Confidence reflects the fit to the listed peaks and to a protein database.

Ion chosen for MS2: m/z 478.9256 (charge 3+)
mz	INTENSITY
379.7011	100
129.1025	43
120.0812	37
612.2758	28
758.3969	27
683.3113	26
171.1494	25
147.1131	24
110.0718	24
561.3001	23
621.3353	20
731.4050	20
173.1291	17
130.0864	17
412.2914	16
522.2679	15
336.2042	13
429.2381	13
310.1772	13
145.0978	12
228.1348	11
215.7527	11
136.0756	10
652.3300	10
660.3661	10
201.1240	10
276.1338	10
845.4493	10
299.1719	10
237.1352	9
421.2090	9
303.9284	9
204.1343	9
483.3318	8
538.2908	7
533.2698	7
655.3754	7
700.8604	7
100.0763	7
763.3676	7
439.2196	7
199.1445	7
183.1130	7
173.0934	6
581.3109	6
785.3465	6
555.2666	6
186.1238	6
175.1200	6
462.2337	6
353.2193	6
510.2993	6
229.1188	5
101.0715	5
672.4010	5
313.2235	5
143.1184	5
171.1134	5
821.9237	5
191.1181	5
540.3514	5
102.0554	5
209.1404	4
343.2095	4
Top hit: KAIVAGDQNVEYK
Confidence: confident, 99%
PTMs: none; Theoretical neutral mass: 1433.7514 Da; Precursor mass error: +2.5 ppm; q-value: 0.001; Precursor neutral mass: 1433.755 Da; Cleavage: one end was not made by the enzyme; Residues whose order the peaks leave open: K1-I3
Identified fragments: 101.07 immonium Q | 102.06 immonium E | 129.10 y1-H2O | 130.09 y1-NH3 | 136.08 immonium Y | 147.11 y1 | 183.11 b2-NH3 | 310.18 y2 | 313.22 b3 | 412.29 b4 | 421.21 y3-H2O | 439.22 y3 | 483.33 b5 | 538.29 y4 | 540.35 b6 | 652.33 y5 | 655.38 b7 | 763.37 y6-NH3

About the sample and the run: The sample was sourced from Mus musculus. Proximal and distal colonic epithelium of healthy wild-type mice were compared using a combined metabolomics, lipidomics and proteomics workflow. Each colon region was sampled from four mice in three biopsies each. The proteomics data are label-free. The protein sample was treated with trypsin for digestion. The mass spectrometer used was Q Exactive HF-X, with HCD as the fragmentation method.